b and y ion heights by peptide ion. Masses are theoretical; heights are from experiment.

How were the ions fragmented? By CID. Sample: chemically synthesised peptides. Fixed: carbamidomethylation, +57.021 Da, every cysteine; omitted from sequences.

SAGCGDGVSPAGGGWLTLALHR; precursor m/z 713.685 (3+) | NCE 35
312.1779 = 300 <y2>
376.1285 = 500 <b4>
412.2610 = 100 <y7 2+>
425.2619 = 500 <y3>
433.1500 = 200 <b5>
496.2990 = 900 <y4>
533.8115 = 200 <y9 2+>
548.1769 = 1300 <b6>
562.3222 = 200 <y10 2+>
590.8329 = 800 <y11 2+>
605.1984 = 300 <b7>
609.3831 = 600 <y5>
626.3515 = 300 <y12 2+>
674.8779 = 6098 <y13 2+>
704.2668 = 3601 <b8>
718.3939 = 2099 <y14 2+>
767.9281 = 2199 <y15 2+>
791.2988 = 700 <b9>
796.4388 = 7299 <y16 2+>
823.5148 = 1300 <y7>
853.9523 = 3000 <y17 2+>
882.4630 = 9999 <y18 2+>
959.3887 = 100 <b11>
962.4783 = 800 <y19 2+>
982.9678 = 300 <b21 2+>
990.9891 = 2400 <y20 2+>
1009.5942 = 300 <y8>
1066.6156 = 200 <y9>
1123.6371 = 200 <y10>
1130.4531 = 200 <b14>
1180.6586 = 400 <y11>
1251.6957 = 100 <y12>
1316.5325 = 100 <b15>

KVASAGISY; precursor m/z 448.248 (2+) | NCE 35
182.0812 = 3999 <y1>
228.1707 = 200 <b2>
269.1132 = 9101 <y2>
299.2078 = 1400 <b3>
357.7109 = 900 <b8 2+>
382.1973 = 200 <y3>
386.2398 = 600 <b4>
439.2187 = 6000 <y4>
457.2769 = 900 <b5>
510.2558 = 500 <y5>
514.2984 = 400 <b6>
597.2878 = 1700 <y6>
627.3824 = 9999 <b7>
668.3250 = 500 <y7>
714.4145 = 6201 <b8>

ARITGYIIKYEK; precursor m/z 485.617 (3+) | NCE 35
147.1128 = 454 <y1>
228.1455 = 303 <b2>
276.1554 = 454 <y2>
284.1605 = 606 <y4 2+>
331.6847 = 606 <b6 2+>
341.2296 = 2727 <b3>
388.2267 = 757 <b7 2+>
397.2445 = 1363 <y6 2+>
439.2187 = 4243 <y3>
442.2773 = 757 <b4>
444.7687 = 303 <b8 2+>
499.2987 = 1061 <b5>
557.8108 = 303 <y9 2+>
567.3137 = 3789 <y4>
590.3478 = 1363 <b10 2+>
614.3528 = 6967 <y10 2+>
654.8691 = 5756 <b11 2+>
662.3621 = 9999 <b6>
680.3978 = 6967 <y5>
775.4461 = 4848 <b7>
793.4818 = 1212 <y6>
888.5302 = 2727 <b8>
1016.6251 = 303 <b9>

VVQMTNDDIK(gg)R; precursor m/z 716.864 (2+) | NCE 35
327.2027 = 5000 <b3>
380.7010 = 100 <y5 2+>
417.2568 = 3798 <y2>
437.7225 = 200 <y6 2+>
458.2432 = 1500 <b4>
488.2463 = 1300 <y7 2+>
530.3409 = 3000 <y3>
553.7666 = 600 <y8 2+>
559.2908 = 1300 <b5>
617.7959 = 7997 <y9 2+>
629.8085 = 400 <b10 2+>
645.3679 = 3798 <y4>
667.3301 = 4299 <y10 2+>
673.3338 = 1899 <b6>
760.3948 = 3601 <y5>
788.3607 = 1400 <b7>
874.4377 = 7299 <y6>
903.3876 = 1000 <b8>
975.4854 = 9999 <y7>
1016.4717 = 1300 <b9>
1106.5259 = 8300 <y8>
1234.5845 = 1899 <y9>
1258.6096 = 1600 <b10>